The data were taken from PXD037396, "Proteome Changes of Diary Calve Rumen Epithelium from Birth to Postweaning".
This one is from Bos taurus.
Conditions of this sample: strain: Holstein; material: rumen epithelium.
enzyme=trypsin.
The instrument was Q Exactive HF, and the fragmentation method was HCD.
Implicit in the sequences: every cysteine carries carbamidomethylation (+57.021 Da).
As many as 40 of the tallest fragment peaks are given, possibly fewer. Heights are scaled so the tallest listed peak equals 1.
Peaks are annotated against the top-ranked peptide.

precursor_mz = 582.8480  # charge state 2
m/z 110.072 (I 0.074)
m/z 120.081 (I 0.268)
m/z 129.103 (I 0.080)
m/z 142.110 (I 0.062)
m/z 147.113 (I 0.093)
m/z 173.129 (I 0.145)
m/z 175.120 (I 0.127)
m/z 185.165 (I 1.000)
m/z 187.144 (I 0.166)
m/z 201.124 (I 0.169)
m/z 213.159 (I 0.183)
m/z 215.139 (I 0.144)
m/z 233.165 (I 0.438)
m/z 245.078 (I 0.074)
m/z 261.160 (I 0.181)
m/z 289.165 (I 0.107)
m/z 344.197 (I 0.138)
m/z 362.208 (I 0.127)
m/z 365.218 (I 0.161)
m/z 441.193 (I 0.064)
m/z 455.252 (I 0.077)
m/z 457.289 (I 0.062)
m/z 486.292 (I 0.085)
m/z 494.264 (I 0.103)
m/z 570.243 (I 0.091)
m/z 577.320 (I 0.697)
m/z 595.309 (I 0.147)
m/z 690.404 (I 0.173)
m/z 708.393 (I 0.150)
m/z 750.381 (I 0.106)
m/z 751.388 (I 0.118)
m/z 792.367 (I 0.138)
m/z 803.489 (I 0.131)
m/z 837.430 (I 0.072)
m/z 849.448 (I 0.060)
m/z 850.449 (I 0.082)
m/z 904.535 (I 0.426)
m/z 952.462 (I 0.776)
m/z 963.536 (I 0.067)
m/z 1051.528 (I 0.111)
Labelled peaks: 175.120 (y1 +R), 577.320 (y5), 289.165 (y5²⁺), 690.404 (y6 +L), 803.489 (y7 +L), 904.535 (y8 +T), 261.160 (b2 +FI), 362.208 (b3 +T), 344.197 (b3-H2O), 457.289 (b4-H2O), 233.165 (a2), 110.072 (H immonium), 120.081 (F immonium)
Putative peptide: FITLLPHAPR (0.99)
Modifications: none; Molecular formula: C56H89N15O12; Precursor error: -0.1 ppm; Matched intensity: 39%; Bonds covered: 5 of 9; Source protein: Cytochrome P450 2W1 (CYP2W1, F1MXW1); Observed mass: 1163.681 Da; Residues the ladder does not order: F1-I2, P6-P9